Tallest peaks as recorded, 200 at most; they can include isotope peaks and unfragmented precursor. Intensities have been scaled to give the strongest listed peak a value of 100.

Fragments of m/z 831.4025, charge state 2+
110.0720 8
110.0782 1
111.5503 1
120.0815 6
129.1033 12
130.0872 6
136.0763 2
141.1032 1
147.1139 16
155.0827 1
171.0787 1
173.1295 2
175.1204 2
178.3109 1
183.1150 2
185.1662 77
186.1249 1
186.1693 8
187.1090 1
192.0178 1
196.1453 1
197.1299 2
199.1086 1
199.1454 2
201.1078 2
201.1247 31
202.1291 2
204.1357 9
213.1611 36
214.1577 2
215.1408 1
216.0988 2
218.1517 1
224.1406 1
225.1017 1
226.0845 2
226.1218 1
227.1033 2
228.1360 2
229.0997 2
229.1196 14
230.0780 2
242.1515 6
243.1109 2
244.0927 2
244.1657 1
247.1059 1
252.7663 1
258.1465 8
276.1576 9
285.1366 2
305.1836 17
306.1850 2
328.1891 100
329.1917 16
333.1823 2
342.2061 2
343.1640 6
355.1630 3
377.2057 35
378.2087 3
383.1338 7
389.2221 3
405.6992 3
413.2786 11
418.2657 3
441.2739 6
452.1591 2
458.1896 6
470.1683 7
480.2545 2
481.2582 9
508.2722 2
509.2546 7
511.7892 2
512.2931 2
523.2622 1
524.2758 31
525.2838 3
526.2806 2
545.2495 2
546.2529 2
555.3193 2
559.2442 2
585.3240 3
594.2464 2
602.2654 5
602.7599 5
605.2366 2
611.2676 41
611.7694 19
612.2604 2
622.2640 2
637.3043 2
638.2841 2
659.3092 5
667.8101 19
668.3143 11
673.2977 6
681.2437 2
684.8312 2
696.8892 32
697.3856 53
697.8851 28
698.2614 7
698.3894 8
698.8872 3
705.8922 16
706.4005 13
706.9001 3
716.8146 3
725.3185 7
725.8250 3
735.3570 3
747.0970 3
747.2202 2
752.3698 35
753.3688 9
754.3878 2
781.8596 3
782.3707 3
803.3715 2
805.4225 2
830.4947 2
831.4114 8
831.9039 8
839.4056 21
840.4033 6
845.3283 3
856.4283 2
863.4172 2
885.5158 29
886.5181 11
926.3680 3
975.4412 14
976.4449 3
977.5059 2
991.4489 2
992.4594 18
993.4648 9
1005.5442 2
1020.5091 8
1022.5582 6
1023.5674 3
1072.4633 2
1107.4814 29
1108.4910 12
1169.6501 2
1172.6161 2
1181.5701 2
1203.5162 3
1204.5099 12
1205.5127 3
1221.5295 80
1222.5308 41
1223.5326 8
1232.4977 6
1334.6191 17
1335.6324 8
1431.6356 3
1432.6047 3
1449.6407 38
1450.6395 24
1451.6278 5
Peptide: VIDINDH[Oxidation]SPMFTEK (favoured); alternatively VIDINDHSPM[Oxidation]FTEK (outside chance)
The site of the modification is ambiguous.
From protein: Protocadherin beta-16 (PCDHB16, Q9NRJ7)
Residues: 123-136
Measured neutral mass: 1660.790 Da
Labelled peaks, taking the likeliest candidate:
110.0720: imm H
120.0815: imm F
129.1033: y1-H2O
130.0872: y1-NH3
147.1139: y1
185.1662: a2
186.1693: a2 iso1
201.1247: internal ID-CO
202.1291: internal ID-CO iso1
213.1611: b2
228.1360: internal IN
229.1196: internal ID
230.0780: internal ND
258.1465: y2-H2O
276.1576: y2
328.1891: b3
329.1917: b3 iso1
342.2061: internal IDI
343.1640: internal DIN
377.2057: y3
378.2087: y3 iso1
383.1338: internal NDH[Oxidation]
413.2786: a4
441.2739: b4
458.1896: internal DIND
470.1683: internal NDH[Oxidation]S
524.2758: y4
525.2838: y4 iso1
555.3193: b5
602.2654: y10-H2O 2+
602.7599: y10-NH3 2+
611.2676: y10 2+
611.7694: y10 2+ iso1
637.3043: y5-H2O
638.2841: y5-NH3
667.8101: y11 2+
668.3143: y11 2+ iso1
716.8146: y12-NH3 2+
725.3185: y12 2+
725.8250: y12 2+ iso1
752.3698: y6
753.3688: y6 iso1
781.8596: y13 2+
839.4056: y7
840.4033: y7 iso1
992.4594: y8
993.4648: y8 iso1
1107.4814: y9
1108.4910: y9 iso1
1203.5162: y10-H2O
1204.5099: y10-NH3
1205.5127: y10-NH3 iso1
1221.5295: y10
1222.5308: y10 iso1
1223.5326: y10 iso2
1334.6191: y11
1335.6324: y11 iso1
1431.6356: y12-H2O
1432.6047: y12-NH3
1449.6407: y12
1450.6395: y12 iso1

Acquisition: Species sampled: Homo sapiens. For digestion, trypsin was used. Spectra were acquired by HCD fragmentation.